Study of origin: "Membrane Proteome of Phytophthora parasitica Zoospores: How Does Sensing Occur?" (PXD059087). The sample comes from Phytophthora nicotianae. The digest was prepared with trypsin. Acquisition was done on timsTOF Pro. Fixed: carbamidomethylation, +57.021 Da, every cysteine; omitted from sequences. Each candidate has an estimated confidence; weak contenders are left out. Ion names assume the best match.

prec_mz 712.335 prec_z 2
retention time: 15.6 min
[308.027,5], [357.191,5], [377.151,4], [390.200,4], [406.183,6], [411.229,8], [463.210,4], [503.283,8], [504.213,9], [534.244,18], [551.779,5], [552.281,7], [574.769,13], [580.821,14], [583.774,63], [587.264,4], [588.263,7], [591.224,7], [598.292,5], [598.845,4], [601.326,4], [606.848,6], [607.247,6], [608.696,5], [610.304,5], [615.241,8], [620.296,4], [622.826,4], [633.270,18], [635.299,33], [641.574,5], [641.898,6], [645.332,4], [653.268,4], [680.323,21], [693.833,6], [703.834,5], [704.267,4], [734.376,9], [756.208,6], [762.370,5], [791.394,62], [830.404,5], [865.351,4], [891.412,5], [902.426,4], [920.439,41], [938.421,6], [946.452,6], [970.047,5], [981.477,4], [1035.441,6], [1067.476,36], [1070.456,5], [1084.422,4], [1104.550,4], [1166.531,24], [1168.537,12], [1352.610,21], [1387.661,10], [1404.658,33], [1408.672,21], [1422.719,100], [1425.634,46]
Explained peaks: 390.20 (y_4), 534.24 (y_6), 635.30 (y_7), 734.38 (y_8), 791.39 (y_9), 920.44 (y_10), 1067.48 (y_11), 1166.53 (y_12), 583.77 (y_12^2+), 1352.61 (y_13), 357.19 (b_3), 633.27 (b_5), 902.43 (y_10-H2O), 574.77 (y_12-H2O^2+)
Peptide: AWVM[Oxidation]EGVTGSGEGK
ID confidence: very high, 99%
Mods: oxidation on M4 | Calculated mass: 1422.6449 Da | Matched intensity: 42% | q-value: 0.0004 | Precursor neutral mass: 1422.655 Da | Stretches of unproven order: G9-S10, G11-K14